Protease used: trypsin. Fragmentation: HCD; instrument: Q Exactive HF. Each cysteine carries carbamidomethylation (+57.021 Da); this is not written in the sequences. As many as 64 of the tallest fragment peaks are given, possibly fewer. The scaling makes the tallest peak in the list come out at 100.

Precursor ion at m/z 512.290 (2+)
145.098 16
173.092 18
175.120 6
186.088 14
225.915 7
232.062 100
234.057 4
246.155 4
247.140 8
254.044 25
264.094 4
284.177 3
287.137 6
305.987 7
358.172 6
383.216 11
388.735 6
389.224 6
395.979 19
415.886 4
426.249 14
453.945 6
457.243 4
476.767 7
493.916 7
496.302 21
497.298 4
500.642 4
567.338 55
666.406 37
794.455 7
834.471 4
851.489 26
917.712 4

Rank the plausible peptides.
ATGQVAIHAR
Probability: 0.99

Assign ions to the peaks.
145.098,a2
173.092,b2
175.120,y1
186.088,int. GQ
246.155,y2
284.177,y5++
287.137,int. TGQ
358.172,b4
383.216,y3
389.224,y7-NH3++
426.249,y8++
457.243,b5
476.767,y9++
496.302,y4
567.338,y5
666.406,y6
794.455,y7
834.471,y8-NH3
851.489,y8

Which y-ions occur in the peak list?
y1, y2, y3, y4, y5, y6, y7, y8 and y9.

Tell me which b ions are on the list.
b2, b4 and b5.

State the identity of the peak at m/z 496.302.
mz=496.302; ion=y4; description=the last 4 residues (IHAR), charge 1+